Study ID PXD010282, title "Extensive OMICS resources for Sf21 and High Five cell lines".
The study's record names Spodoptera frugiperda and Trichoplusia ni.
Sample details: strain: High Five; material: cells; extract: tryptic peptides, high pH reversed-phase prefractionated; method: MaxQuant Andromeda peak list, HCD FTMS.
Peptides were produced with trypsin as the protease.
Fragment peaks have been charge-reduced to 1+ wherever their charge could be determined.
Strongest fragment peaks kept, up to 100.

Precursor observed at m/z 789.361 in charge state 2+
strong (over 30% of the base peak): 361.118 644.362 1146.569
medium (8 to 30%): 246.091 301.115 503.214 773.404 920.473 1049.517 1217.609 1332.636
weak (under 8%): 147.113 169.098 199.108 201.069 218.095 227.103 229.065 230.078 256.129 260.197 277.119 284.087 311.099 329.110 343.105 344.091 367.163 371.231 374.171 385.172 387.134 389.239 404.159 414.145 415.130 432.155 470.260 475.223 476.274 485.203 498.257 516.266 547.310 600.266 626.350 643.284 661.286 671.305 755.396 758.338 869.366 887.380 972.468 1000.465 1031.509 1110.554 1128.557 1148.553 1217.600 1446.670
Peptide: MNDAPEFEPASELK
Est. probability: 99%
Modified residues: none
Explained intensity: 89%
Bond coverage: 13 of 13
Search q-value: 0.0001
From protein: Maternal protein tudor-like isoform X1 (LOC113498000, A0A7E5VZE7)
Measured neutral mass: 1576.707 Da
Fragment annotation: 147.113 is y1 | 169.098 is internal-AP | 199.108 is internal-PE-CO | 218.095 is a2 | 227.103 is internal-PE | 229.065 is b2-NH3 | 230.078 is internal-ND | 246.091 is b2 | 256.129 is internal-PAS | 260.197 is y2 | 277.119 is internal-EF | 301.115 is internal-NDA | 343.105 is b3-H2O | 344.091 is b3-NH3 | 361.118 is b3 | 371.231 is y3-H2O | 374.171 is internal-PEF | 385.172 is internal-EPAS | 389.239 is y3 | 404.159 is a4 | 414.145 is b4-H2O | 415.130 is b4-NH3 | 432.155 is b4 | 476.274 is y4 | 498.257 is internal-PASEL | 503.214 is internal-PEFE | 547.310 is y5 | 600.266 is internal-PEFEP | 626.350 is y6-H2O | 644.362 is y6 | 671.305 is internal-PEFEPA | 755.396 is y7-H2O | 773.404 is y7 | 920.473 is y8 | 1031.509 is y9-H2O | 1049.517 is y9 | 1128.557 is y10-H2O | 1146.569 is y10 | 1217.609 is y11 | 1332.636 is y12 | 1446.670 is y13